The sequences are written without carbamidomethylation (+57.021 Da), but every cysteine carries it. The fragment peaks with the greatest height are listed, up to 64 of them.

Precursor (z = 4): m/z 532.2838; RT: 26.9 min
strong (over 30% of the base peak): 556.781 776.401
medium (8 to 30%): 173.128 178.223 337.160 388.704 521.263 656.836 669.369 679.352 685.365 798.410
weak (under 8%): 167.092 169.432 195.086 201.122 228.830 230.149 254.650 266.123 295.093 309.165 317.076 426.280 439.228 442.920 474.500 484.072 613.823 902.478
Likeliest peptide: TKLNVNGSSLAAGHPFAATGGR
Certainty: very likely, 90%
Next best: nothing close
Modified residues: none; Monoisotopic mass: 2125.1028 Da; Precursor mass error: +1.5 ppm; Bond coverage: 6 of 21; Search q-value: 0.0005
Peak annotations:
167.092,int. GH-CO
173.128,int. SL-CO
195.086,int. GH
201.122,int. SL
230.149,b2
266.123,int. AGH
337.160,int. AAGH
388.704,y8^2
521.263,y11^2
556.781,y12^2
656.836,y14^2
679.352,y7
776.401,y8

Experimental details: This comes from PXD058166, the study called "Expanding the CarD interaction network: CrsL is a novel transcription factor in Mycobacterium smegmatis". Species sampled: Mycolicibacterium smegmatis. Conditions of this sample: material: cells; genotype: CarD-FLAG; treatment: anhydrotetracycline induction; dose: 1 ng/mL anhydrotetracycline; time: stationary phase (24 h); medium: Middlebrook 7H9 with 0.2% glycerol and 0.05% Tween 80; extract: anti-FLAG immunoprecipitation eluate. Protein digestion was performed with trypsin. Instrument = Orbitrap Fusion Lumos; fragmentation = HCD.